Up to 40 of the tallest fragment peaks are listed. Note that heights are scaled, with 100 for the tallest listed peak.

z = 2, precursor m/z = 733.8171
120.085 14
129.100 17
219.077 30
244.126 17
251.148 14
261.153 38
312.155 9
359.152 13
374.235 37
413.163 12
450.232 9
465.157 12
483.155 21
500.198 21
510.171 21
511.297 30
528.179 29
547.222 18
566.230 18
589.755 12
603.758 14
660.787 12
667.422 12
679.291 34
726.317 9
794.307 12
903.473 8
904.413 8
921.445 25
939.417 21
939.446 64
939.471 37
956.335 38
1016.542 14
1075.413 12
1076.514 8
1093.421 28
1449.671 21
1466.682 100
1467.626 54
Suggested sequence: DMGSHPSEDHLNK - very likely
Precursor mass error: -4.1 ppm | Bond coverage: 5 of 12 | Measured neutral mass: 1465.620 Da | Order not shown by the fragments: D1-S4, P6-D9, N12-K13
Matched peaks:
  129.100 y(1)-H2O+
  219.077 a(2)+
  244.126 y(2)-NH3+
  251.148 int. HL
  261.153 y(2)+
  374.235 y(3)+
  510.171 b(5)-H2O+
  511.297 y(4)+
  528.179 b(5)+
  603.758 b(11)++
  921.445 y(8)-H2O+
  939.446 y(8)+
  956.335 b(9)+
  1076.514 y(9)+
  1093.421 b(10)+

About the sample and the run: Protease used: trypsin.